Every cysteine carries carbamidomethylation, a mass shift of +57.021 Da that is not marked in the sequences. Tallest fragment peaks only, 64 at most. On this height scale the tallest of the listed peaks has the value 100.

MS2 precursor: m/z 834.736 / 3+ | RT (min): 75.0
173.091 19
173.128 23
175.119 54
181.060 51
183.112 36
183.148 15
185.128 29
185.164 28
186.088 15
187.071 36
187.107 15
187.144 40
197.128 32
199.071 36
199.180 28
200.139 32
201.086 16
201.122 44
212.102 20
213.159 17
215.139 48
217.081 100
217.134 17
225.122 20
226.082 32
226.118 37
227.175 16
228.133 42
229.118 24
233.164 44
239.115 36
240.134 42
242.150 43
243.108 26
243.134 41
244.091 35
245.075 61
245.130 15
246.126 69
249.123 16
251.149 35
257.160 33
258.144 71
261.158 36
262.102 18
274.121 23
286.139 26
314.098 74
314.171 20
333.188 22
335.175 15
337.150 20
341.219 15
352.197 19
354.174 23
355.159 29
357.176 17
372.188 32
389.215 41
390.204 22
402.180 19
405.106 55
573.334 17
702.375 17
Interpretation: DECIQVIHTWEEFIEALNQK
Confidence in the match: 90%
Also possible: -
Modified residues: only the fixed ones; Calculated monoisotopic mass: 2501.1897 Da; Explained intensity: 21%; Residues whose order the peaks leave open: D1-E2, I4-I14, A16-L17, N18-K20
Fragment ions: a2 217.081, b2 245.075, y2-H2O 257.160, y2-NH3 258.144, y3-NH3 372.188, y3 389.215, b3 405.106, y5 573.334, y6 702.375

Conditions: The peptides result from digestion with trypsin. The spectra were recorded with HCD fragmentation.